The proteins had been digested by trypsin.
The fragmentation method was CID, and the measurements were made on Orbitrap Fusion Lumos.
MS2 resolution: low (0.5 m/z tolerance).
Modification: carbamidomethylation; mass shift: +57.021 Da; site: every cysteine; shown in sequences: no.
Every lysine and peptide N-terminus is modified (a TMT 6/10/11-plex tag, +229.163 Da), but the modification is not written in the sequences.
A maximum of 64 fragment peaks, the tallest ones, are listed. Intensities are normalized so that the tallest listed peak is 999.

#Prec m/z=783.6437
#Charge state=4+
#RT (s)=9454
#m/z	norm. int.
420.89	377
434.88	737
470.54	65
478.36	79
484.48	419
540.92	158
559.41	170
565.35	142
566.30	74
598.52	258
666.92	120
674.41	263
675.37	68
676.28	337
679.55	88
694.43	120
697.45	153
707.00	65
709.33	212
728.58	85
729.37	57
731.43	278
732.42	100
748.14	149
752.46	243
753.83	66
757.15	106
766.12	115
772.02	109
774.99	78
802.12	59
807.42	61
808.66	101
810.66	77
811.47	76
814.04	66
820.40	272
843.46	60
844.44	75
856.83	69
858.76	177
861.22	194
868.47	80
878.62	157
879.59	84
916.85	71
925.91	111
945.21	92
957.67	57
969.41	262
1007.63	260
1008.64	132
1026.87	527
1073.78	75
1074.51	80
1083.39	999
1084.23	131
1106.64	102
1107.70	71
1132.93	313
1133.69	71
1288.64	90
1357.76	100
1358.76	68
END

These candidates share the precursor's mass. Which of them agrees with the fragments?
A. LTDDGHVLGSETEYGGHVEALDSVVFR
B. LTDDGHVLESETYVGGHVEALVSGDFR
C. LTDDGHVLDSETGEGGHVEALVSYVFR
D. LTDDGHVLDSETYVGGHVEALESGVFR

Candidate D. In terms of matched b and y ions, the counts are 16 for A, 13 for B, 21 for C and 35 for D.

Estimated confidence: very strong
Peak annotations: 434.88: b6(2+) | 478.36: y4 | 484.48: b7(2+) | 540.92: b8(2+) or y15(3+) | 559.41: b3 | 565.35: y5 | 598.52: b9(2+) | 674.41: b4 | 675.37: b4 M+1 | 676.28: b17(3+) | 679.55: y13(2+) | 694.43: y6 | 709.33: b18(3+) | 731.43: b5 | 732.42: b5 M+1 | 757.15: b12(2+) | 807.42: y7 | 810.66: y15(2+) | 820.40: y23(3+) | 858.76: y24(3+) | 861.22: y16(2+) | 868.47: b6 | 878.62: y8 | 879.59: y8 M+1 | 925.91: y17(2+) | 945.21: b16(2+) | 969.41: y18(2+) | 1007.63: y9 | 1008.64: y9 M+1 | 1026.87: y19(2+) | 1083.39: y20(2+) | 1106.64: y10 | 1107.70: y10 M+1 | 1132.93: y21(2+) | 1357.76: y13 | 1358.76: y13 M+1